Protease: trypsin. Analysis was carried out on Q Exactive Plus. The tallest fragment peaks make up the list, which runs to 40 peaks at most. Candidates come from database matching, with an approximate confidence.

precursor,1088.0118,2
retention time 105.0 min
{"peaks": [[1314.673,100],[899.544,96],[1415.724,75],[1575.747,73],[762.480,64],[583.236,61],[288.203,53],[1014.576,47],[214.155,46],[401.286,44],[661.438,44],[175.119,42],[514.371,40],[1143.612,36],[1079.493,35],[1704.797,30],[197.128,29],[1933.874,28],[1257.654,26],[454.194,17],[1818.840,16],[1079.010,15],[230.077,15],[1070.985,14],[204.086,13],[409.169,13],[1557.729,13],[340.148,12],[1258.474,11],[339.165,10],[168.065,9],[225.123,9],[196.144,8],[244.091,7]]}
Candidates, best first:
1. QIDNEC[+57.0215]TGNEDHTFLILR [99%]
Modified residues: carbamidomethylation on C6 | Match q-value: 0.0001 | Neutral mass: 2174.009 Da
Matched peaks:
ion	m/z
y1	175.119
a2	214.155
b2-NH3	225.123
internal-DN	230.077
internal-NE	244.091
y2	288.203
b3-H2O	339.165
b3-NH3	340.148
y3	401.286
b4-NH3	454.194
y4	514.371
b5-NH3	583.236
y5	661.438
y6	762.480
y7	899.544
y8	1014.576
parent-H2O^2	1079.010
parent-NH3^2	1079.493
y9	1143.612
y10	1257.654
y11	1314.673
y12	1415.724
y13	1575.747
y14	1704.797
y15	1818.840
y16	1933.874